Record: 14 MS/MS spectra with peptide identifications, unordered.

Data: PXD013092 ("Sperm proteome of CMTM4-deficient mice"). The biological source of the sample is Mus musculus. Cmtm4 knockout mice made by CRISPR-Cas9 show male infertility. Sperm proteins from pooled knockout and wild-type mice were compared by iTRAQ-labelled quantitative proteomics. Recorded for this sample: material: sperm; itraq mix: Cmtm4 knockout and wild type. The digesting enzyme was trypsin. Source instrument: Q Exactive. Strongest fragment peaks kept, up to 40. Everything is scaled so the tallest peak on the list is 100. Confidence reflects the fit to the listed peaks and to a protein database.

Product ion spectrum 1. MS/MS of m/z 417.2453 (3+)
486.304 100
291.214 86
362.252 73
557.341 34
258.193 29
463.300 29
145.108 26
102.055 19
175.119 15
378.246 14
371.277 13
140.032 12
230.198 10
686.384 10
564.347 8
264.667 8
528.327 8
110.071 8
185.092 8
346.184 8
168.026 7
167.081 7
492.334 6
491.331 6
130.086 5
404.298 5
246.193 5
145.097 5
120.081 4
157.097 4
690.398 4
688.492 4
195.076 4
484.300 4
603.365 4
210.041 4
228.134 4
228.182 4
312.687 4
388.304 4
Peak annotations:
291.214 → y1
362.252 → y2
463.300 → y3
564.347 → y4
258.193 → b1
371.277 → b2
486.304 → b3
557.341 → b4
686.384 → b5
230.198 → a1
102.055 → immonium E
145.108 → tag ion
Call: [iTRAQ4plex]-LIDAETTAK[iTRAQ4plex] - near certain, 99%
Bonds covered: 8 of 8
Precursor neutral mass: 1248.714 Da

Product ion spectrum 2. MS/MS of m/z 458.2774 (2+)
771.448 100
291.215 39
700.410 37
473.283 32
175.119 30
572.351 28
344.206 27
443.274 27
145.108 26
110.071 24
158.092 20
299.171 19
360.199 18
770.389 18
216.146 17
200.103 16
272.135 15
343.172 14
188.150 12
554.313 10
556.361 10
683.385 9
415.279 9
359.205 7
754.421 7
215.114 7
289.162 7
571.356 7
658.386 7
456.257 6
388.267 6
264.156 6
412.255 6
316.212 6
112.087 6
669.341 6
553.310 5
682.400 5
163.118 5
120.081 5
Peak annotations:
175.119 → y1
289.162 → y3
360.199 → y4
473.283 → y5
572.351 → y6
700.410 → y7
216.146 → b1
344.206 → b2
443.274 → b3
556.361 → b4
158.092 → y1-NH3
215.114 → y2-NH3
272.135 → y3-NH3
343.172 → y4-NH3
456.257 → y5-NH3
683.385 → y7-NH3
188.150 → a1
316.212 → a2
415.279 → a3
299.171 → int. LAGG
412.255 → int. QVLA
112.087 → immonium R-NH3
145.108 → tag ion
Call: [iTRAQ4plex]-AQVLAGGR - near certain, 99%
Bonds covered: 6 of 7
Precursor neutral mass: 914.540 Da

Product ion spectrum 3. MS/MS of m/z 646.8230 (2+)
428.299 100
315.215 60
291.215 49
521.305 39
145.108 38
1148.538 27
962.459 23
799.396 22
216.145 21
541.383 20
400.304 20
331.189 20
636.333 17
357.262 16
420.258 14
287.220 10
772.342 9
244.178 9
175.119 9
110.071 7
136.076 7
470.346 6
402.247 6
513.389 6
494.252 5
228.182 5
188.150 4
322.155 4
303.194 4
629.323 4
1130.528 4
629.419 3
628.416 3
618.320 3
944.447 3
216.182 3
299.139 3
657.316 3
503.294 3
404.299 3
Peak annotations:
291.215 → y1
420.258 → y2
521.305 → y3
636.333 → y4
799.396 → y5
962.459 → y6
331.189 → b1
494.252 → b2
657.316 → b3
772.342 → b4
402.247 → y2-H2O
503.294 → y3-H2O
618.320 → y4-H2O
944.447 → y6-H2O
303.194 → a1
629.323 → a3
136.076 → immonium Y
145.108 → tag ion
Call: [iTRAQ4plex]-WYYDTEK[iTRAQ4plex] - near certain, 99%
Bonds covered: 6 of 6
Precursor neutral mass: 1291.631 Da

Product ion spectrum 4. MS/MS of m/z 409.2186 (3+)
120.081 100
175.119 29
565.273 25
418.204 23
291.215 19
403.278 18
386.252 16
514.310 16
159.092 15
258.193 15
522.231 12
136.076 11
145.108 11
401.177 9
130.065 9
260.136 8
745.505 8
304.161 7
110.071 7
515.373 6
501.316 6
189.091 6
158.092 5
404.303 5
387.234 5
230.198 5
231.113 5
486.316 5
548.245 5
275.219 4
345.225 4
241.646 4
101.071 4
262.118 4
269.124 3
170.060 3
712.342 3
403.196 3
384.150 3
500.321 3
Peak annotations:
175.119 → y1
304.161 → y2
418.204 → y3
565.273 → y4
712.342 → y5
258.193 → b1
386.252 → b2
514.310 → b3
158.092 → y1-NH3
401.177 → y3-NH3
548.245 → y4-NH3
230.198 → a1
486.316 → a3
262.118 → int. FN
101.071 → immonium Q
120.081 → immonium F
145.108 → tag ion
Call: [iTRAQ4plex]-LQQFFNER - near certain, 99%
Bonds covered: 7 of 7
Precursor neutral mass: 1224.634 Da

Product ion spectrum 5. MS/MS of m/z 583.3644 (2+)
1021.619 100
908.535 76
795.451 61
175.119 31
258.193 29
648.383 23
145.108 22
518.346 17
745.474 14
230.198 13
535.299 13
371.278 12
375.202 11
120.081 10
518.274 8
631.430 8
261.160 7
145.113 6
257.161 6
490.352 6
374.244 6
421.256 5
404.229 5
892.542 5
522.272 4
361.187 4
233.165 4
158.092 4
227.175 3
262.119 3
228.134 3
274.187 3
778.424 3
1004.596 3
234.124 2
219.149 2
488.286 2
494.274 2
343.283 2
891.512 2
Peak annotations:
175.119 → y1
274.187 → y2
421.256 → y3
535.299 → y4
648.383 → y5
795.451 → y6
908.535 → y7
258.193 → b1
371.278 → b2
518.346 → b3
631.430 → b4
745.474 → b5
892.542 → b6
158.092 → y1-NH3
257.161 → y2-NH3
404.229 → y3-NH3
518.274 → y4-NH3
778.424 → y6-NH3
891.512 → y7-NH3
230.198 → a1
343.283 → a2
490.352 → a3
228.134 → int. LN
233.165 → int. IF-CO
234.124 → int. NF-CO
261.160 → int. IF
262.119 → int. NF
361.187 → int. NFV
374.244 → int. IFL
375.202 → int. FLN
488.286 → int. IFLN
522.272 → int. FLNF
120.081 → immonium F
145.108 → tag ion
Call: [iTRAQ4plex]-LIFLNFVR - near certain, 99%
Bonds covered: 7 of 7
Precursor neutral mass: 1164.714 Da

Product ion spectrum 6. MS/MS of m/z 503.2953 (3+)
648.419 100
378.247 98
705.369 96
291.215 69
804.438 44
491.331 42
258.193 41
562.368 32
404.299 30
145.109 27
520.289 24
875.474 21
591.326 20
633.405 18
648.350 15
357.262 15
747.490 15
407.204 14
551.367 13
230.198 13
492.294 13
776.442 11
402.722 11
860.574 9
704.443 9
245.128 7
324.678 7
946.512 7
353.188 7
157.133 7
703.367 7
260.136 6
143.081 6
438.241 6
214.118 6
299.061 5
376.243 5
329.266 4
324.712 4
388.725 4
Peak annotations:
291.215 → y1
378.247 → y2
491.331 → y3
562.368 → y4
633.405 → y5
704.443 → y6
260.136 → b1
407.204 → b2
520.289 → b3
591.326 → b4
648.350 → b5
705.369 → b6
804.438 → b7
875.474 → b8
946.512 → b9
492.294 → a3
776.442 → a7
143.081 → int. AA
214.118 → int. GGV
145.109 → tag ion
Call: [iTRAQ4plex]-DFLAGGVAAAISK[iTRAQ4plex] - near certain, 99%
Bonds covered: 12 of 12
Precursor neutral mass: 1506.864 Da

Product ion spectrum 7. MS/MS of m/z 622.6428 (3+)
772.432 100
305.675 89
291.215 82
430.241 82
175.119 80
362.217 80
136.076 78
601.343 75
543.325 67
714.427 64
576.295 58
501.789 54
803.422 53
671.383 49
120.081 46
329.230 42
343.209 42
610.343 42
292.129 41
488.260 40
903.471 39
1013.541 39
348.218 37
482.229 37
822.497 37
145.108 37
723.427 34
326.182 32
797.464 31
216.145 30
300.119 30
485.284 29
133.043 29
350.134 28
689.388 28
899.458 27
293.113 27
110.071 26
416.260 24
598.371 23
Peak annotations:
175.119 → y1
343.209 → y3
430.241 → y4
543.325 → y5
671.383 → y6
772.432 → y7
903.471 → y8
216.145 → b1
329.230 → b2
416.260 → b3
576.295 → b4
803.422 → b6
326.182 → y3-NH3
133.043 → immonium C(cam)
145.108 → tag ion
Call: [iTRAQ4plex]-AISC[Carbamidomethyl]LNC[Carbamidomethyl]MTQLSPAR - near certain, 99%
Bonds covered: 12 of 14
Precursor neutral mass: 1864.907 Da

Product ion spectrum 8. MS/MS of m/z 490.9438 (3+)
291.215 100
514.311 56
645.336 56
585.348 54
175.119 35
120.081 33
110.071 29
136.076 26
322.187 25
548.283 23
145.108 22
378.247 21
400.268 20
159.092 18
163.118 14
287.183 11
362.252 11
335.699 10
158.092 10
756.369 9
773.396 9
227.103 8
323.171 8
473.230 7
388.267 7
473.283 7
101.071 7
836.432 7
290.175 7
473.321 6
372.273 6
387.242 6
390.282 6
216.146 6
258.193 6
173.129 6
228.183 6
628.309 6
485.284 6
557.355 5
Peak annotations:
175.119 → y1
322.187 → y2
548.283 → y4
645.336 → y5
323.171 → y5 2+
773.396 → y6
216.146 → b1
287.183 → b2
400.268 → b3
514.311 → b4
585.348 → b5
158.092 → y1-NH3
628.309 → y5-NH3
756.369 → y6-NH3
372.273 → a3
557.355 → a5
227.103 → int. PE
101.071 → immonium Q
120.081 → immonium F
145.108 → tag ion
Call: [iTRAQ4plex]-AALNALQPPEFR - near certain, 99%
Bonds covered: 10 of 11
Precursor neutral mass: 1469.810 Da

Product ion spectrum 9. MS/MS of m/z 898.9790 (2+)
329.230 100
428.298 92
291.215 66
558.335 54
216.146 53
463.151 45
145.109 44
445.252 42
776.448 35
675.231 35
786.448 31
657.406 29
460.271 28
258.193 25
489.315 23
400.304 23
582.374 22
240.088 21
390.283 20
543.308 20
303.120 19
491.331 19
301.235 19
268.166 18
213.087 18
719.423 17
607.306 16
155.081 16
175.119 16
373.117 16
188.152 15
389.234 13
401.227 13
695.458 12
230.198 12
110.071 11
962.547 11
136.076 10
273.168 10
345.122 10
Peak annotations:
291.215 → y1
390.283 → y2
491.331 → y3
719.423 → y5
776.448 → y6
962.547 → y8
258.193 → b1
389.234 → b2
460.271 → b3
607.306 → b4
543.308 → b4-CH4SO
230.198 → a1
145.109 → tag ion
Call: [iTRAQ4plex]-LMAM[Oxidation]IDSVGPMTVK[iTRAQ4plex] - near certain, 99%
Bonds covered: 10 of 13
Precursor neutral mass: 1795.943 Da

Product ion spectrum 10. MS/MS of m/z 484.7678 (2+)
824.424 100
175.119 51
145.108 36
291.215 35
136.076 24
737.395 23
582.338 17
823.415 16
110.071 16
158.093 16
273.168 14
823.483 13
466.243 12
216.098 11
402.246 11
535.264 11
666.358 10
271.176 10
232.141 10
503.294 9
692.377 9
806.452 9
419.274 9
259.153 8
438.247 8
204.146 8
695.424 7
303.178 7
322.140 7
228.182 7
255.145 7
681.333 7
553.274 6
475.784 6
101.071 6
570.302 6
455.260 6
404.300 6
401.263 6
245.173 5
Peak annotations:
175.119 → y1
503.294 → y4
666.358 → y5
737.395 → y6
232.141 → b1
303.178 → b2
466.243 → b3
553.274 → b4
681.333 → b5
158.093 → y1-NH3
271.176 → y2-NH3
535.264 → b4-H2O
204.146 → a1
438.247 → a3
322.140 → int. AYS
101.071 → immonium Q
136.076 → immonium Y
145.108 → tag ion
Call: [iTRAQ4plex]-SAYSQIR - near certain, 99%
Bonds covered: 6 of 6
Precursor neutral mass: 967.521 Da

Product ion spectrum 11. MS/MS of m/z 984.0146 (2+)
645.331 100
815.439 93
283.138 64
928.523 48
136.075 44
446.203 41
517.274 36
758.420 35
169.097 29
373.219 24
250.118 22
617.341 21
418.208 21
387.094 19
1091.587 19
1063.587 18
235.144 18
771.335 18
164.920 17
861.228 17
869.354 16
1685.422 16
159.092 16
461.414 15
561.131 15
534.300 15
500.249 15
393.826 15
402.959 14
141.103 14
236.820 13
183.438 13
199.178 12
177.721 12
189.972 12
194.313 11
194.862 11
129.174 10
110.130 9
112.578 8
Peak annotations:
373.219 → b2
517.274 → b4
645.331 → b5
758.420 → b6
815.439 → b7
928.523 → b8
1091.587 → b9
617.341 → a5
1063.587 → a9
141.103 → int. PA-CO
169.097 → int. PA
283.138 → int. PAN
446.203 → int. YPAN
136.075 → immonium Y
Call: [iTRAQ4plex]-LDSGQLGLYPANYVEAI - very likely, 90%
Bonds covered: 7 of 16
Precursor neutral mass: 1966.015 Da

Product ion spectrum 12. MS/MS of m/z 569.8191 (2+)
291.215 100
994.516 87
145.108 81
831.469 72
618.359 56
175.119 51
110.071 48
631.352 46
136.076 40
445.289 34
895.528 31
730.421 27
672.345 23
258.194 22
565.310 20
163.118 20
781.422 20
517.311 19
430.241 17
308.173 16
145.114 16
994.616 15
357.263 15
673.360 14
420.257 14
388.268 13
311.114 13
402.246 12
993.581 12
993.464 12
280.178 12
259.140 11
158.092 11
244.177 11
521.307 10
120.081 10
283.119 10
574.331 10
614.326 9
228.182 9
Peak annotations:
175.119 → y1
574.331 → y5
631.352 → y6
730.421 → y7
831.469 → y8
308.173 → b1
565.310 → b4
158.092 → y1-NH3
259.140 → y2-NH3
614.326 → y6-NH3
280.178 → a1
136.076 → immonium Y
145.108 → tag ion
Call: [iTRAQ4plex]-YTVGLGQTR - near certain, 99%
Bonds covered: 5 of 8
Precursor neutral mass: 1137.624 Da

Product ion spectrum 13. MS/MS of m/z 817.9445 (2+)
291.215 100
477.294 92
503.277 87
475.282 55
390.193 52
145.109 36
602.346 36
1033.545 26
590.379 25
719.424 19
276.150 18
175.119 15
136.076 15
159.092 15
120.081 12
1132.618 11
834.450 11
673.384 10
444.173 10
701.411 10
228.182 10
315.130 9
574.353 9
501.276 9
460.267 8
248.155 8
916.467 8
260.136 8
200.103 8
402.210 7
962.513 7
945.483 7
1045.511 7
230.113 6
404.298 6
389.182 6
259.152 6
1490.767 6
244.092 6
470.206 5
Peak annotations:
291.215 → y1
477.294 → y2
590.379 → y3
719.424 → y4
834.450 → y5
962.513 → y6
1033.545 → y7
1132.618 → y8
276.150 → b1
390.193 → b2
503.277 → b3
602.346 → b4
673.384 → b5
916.467 → b7
1045.511 → b8
460.267 → y2-NH3
701.411 → y4-H2O
945.483 → y6-NH3
248.155 → a1
475.282 → a3
574.353 → a4
200.103 → int. AQ
244.092 → int. QD
315.130 → int. AQD
444.173 → int. AQDE
159.092 → immonium W
145.109 → tag ion
Call: [iTRAQ4plex]-MNLVAQDEIWK[iTRAQ4plex] - near certain, 99%
Bonds covered: 10 of 10
Precursor neutral mass: 1633.874 Da

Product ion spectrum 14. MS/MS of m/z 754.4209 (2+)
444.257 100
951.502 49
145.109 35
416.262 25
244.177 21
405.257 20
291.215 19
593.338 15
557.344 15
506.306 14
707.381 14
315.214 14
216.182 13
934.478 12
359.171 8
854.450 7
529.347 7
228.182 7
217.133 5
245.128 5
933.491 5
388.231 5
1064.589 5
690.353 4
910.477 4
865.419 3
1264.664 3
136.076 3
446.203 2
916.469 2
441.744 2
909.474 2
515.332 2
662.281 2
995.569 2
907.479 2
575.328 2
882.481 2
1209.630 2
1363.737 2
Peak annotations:
291.215 → y1
405.257 → y2
506.306 → y3
593.338 → y4
707.381 → y5
854.450 → y6
951.502 → y7
1064.589 → y8
1264.664 → y10
244.177 → b1
315.214 → b2
444.257 → b3
557.344 → b4
388.231 → y2-NH3
575.328 → y4-H2O
690.353 → y5-NH3
933.491 → y7-H2O
934.478 → y7-NH3
216.182 → a1
416.262 → a3
529.347 → a4
217.133 → int. PF-CO
245.128 → int. PF
359.171 → int. PFN
446.203 → int. PFNS
145.109 → tag ion
Call: [iTRAQ4plex]-VAEIPFNSTNK[iTRAQ4plex] - near certain, 99%
Bonds covered: 10 of 10
Precursor neutral mass: 1506.827 Da